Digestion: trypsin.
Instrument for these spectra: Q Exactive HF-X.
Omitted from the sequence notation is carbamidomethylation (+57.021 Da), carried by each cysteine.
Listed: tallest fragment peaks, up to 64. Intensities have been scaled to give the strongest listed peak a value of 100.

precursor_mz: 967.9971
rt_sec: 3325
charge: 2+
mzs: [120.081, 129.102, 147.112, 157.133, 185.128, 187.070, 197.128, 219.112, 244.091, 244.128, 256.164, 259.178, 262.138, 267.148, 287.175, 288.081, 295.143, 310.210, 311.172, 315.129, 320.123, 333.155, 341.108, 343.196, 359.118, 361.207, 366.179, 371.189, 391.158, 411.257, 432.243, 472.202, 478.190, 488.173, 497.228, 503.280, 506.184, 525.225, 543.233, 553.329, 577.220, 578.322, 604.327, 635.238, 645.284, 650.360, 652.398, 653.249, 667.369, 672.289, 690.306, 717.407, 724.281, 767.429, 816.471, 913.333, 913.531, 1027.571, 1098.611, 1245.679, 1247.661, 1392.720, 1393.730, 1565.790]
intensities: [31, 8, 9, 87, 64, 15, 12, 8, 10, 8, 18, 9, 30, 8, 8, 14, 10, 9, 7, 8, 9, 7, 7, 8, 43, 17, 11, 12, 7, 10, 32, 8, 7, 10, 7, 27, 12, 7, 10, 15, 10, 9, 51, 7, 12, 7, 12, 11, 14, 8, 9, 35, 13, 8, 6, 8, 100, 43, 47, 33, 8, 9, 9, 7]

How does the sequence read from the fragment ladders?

The precursor at m/z 967.9971, charge 2+, has a neutral mass of 1933.980 Da.

Reading the y ions from the C-terminus, with water plus a proton (19.018) as the start:
y1 147.112: +128.094 = K
y2 262.138: +115.026 = D
y3 361.207: +99.069 = V
y4 432.243: +71.036 = A
y5 503.280: +71.037 = A
y6 604.327: +101.047 = T
y7 717.407: +113.080 = L/I
y8 816.471: +99.064 = V
y9 913.531: +97.060 = P
y10 1027.571: +114.040 = N
y11 1098.611: +71.040 = A
y12 1245.679: +147.068 = F
Last y ion to MH+: 689.31 = an unread stretch

The b series goes from the N-terminus, and its starting value is a proton (1.007):
b2 185.128: +184.121 = a gap that may be A + L/I (this step gives no order)
b3 256.164: +71.036 = A
b4 371.189: +115.025 = D
b6 543.233: +172.044 = a gap that may be D + G (this step gives no order)
b7 690.306: +147.073 = F

Putting the steps together: <gap 184.121>AD<gap 172.044>FFANPVLTAAVDK. This is not a full sequence. Any L could be I.

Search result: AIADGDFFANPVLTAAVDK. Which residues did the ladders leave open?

The gap of 184.121 is AI, calculated 184.121.
The gap of 172.044 is GD, calculated 172.048.
The peptide's calculated mass is 1933.979 Da.

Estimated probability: 99%
Ion assignments: 913.53 (y9), 157.13 (a2), 185.13 (b2), 604.33 (y6), 1098.61 (y11), 359.12 (internal ADGD), 1027.57 (y10), 717.41 (y7), 1245.68 (y12), 432.24 (y4), 120.08 (immonium F), 262.14 (y2), 503.28 (y5), 256.16 (b3), 361.21 (y3), 553.33 (internal PVLTAA), 187.07 (internal AD), 288.08 (internal DGD), 371.19 (b4), 197.13 (internal PV), 366.18 (internal FFA), 543.23 (b6), 244.09 (internal ADG), 295.14 (internal FF), 411.26 (internal PVLT), 310.21 (internal PVL), 690.31 (b7), 320.12 (internal GDF), 147.11 (y1), 244.13 (y2-18), 129.10 (y1-18), 343.20 (y3-18), 267.15 (internal FF-28), 672.29 (b7-18), 219.11 (internal FA), 525.23 (b6-18), 311.17 (internal NPV), 333.16 (internal FAN), 816.47 (y8)